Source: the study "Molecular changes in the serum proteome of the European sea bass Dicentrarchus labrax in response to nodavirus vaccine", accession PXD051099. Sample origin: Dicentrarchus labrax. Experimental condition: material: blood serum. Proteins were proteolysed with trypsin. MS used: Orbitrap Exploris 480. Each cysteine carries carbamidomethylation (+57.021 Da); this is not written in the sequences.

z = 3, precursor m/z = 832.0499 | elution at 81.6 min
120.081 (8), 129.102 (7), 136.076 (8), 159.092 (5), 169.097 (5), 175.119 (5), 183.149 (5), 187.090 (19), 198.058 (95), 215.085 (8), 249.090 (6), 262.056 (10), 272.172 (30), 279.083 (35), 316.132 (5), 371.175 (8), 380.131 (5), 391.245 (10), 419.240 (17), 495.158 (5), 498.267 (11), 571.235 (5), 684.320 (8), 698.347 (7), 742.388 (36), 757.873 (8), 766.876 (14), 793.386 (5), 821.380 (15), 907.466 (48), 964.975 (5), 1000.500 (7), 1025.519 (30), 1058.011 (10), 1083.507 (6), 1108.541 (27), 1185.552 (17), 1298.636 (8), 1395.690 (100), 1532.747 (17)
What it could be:
- MM[Oxidation]TDADPALHPICPWPFPEPR, probability 80%
- M[Oxidation]MTDADPALHPICPWPFPEPR, probability 20%
Positional isomers that this scan does not fully resolve.
From protein: Cystatin fetuin-A-type domain-containing protein (ahsg1, A0A8P4FWC9); Precursor neutral mass: 2493.128 Da
Labelled peaks (best match):
y1 175.119
y2 272.172
y4 498.267
y6 742.388
y8 1025.519
y9 1185.552
y10 1298.636
y11 1395.690
y11^2 698.347
y12 1532.747
y12^2 766.876
y15^2 907.466
y16^2 964.975
y17^2 1000.500
y18^2 1058.011
y19^2 1108.541
b2 279.083
b3 380.131
b4 495.158
y12-H2O^2 757.873
b2-CH4SO 215.085
b3-CH4SO 316.132
internal-PA 169.097
internal-M[Oxidation]T 249.090
internal-PIC 371.175
internal-PALH 419.240
imm F 120.081
imm W 159.092